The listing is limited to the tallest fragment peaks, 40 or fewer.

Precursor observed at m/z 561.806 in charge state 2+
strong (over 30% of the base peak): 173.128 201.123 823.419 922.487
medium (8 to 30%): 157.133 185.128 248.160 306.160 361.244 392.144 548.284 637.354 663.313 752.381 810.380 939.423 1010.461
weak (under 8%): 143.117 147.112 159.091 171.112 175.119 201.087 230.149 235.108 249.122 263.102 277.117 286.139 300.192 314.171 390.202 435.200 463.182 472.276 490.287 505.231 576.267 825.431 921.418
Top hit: SIVADFELTK - 99%
Theoretical neutral mass: 1121.5968 Da | Explained intensity: 66% | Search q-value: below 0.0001 | From protein: HD-GYP domain-containing protein (B9G79_09935, A0A1Z3N8T9) | Protein's organism: Bdellovibrio bacteriovorus | Observed mass: 1121.597 Da
Assignments:
143.117 int(VA-28)
147.112 y1
171.112 int(VA)
173.128 a2
201.123 b2
230.149 y2-18
235.108 int(DF-28)
248.160 y2
249.122 int(FE-28)
263.102 int(DF)
277.117 int(FE)
286.139 int(VAD)
300.192 b3
361.244 y3
390.202 int(FEL)
392.144 int(DFE)
463.182 int(ADFE)
472.276 y4-18
490.287 y4
505.231 int(DFEL)
637.354 y5
752.381 y6
823.419 y7
922.487 y8

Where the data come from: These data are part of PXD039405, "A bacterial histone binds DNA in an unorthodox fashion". Sample conditions: organism: Bdellovibrio bacteriovorus; material: cells; extract: whole cell extract; method: Q Exactive, HCD, 120 min gradient. enzyme=trypsin. MS2 fragmentation method: HCD.